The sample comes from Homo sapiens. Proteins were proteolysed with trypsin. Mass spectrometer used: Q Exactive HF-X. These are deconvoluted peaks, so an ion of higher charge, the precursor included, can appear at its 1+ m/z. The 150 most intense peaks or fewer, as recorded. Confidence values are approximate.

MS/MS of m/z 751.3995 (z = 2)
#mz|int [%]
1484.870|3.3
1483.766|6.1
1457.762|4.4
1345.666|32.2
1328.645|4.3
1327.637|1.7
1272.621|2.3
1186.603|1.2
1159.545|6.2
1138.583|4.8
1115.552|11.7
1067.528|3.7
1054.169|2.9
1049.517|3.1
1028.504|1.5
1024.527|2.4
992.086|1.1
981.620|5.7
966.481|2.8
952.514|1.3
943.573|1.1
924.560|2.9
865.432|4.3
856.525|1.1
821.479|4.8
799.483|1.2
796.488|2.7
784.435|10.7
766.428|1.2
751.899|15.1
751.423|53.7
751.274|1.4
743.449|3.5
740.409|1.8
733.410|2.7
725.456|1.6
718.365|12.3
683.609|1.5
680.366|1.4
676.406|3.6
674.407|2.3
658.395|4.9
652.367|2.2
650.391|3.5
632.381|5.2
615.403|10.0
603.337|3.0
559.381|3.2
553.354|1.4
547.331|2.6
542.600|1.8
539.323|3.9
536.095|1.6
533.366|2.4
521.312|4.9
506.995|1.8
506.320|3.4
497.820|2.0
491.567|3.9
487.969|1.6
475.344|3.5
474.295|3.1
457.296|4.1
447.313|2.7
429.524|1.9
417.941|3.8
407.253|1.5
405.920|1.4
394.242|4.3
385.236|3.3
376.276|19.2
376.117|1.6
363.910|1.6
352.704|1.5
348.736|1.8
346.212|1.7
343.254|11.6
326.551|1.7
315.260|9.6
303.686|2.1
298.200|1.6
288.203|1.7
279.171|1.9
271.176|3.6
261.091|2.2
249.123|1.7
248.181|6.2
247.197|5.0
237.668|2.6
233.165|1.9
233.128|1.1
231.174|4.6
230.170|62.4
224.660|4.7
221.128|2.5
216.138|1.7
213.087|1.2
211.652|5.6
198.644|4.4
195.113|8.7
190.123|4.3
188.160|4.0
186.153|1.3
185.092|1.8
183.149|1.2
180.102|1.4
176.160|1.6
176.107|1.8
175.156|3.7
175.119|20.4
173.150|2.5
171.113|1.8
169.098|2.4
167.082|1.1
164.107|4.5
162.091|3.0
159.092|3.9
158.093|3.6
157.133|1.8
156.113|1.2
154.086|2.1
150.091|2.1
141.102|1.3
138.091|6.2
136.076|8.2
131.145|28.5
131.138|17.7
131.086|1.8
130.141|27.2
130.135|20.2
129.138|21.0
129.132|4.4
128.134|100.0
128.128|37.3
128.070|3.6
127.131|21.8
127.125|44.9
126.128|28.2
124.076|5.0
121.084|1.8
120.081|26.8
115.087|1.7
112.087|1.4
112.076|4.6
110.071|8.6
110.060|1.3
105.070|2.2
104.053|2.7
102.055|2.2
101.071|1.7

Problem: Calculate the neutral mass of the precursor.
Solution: 1500.784 Da, obtained as 2 × (m/z − 1.00728).

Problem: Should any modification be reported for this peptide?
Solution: The answer is yes: a TMT 6/10/11-plex tag on the N-terminus.

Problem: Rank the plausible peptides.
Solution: [TMT6plex]-IMEDFTTFLR, very high, 99%

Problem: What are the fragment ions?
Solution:
ion	m/z
y1	175.119
y2	288.203
y6	784.435
y8	1028.504
y9	1159.545
b1	343.254
b2	474.295
b3	603.337
b4	718.365
b5	865.432
b6	966.481
b7	1067.528
y1-NH3	158.093
y2-NH3	271.176
y6-H2O	766.428
b7-H2O	1049.517
a1	315.260
int MED	376.117
immonium E	102.055
immonium M	104.053
immonium R-NH3	112.087
immonium F	120.081
tag ion	230.170
tag reporter	126.128
tag reporter	127.125
tag reporter	127.131
tag reporter	128.128
tag reporter	128.134
tag reporter	129.132
tag reporter	129.138
tag reporter	130.135
tag reporter	130.141
tag reporter	131.138
tag reporter	131.145
immonium F isotope	121.084
tag ion isotope	231.174

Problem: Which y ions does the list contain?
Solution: y1, y2, y6, y8 and y9.

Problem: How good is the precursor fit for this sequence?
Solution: The theoretical m/z is 751.3997, which gives an error of -0.3 ppm.

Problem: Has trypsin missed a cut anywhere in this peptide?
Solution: No missed cleavages.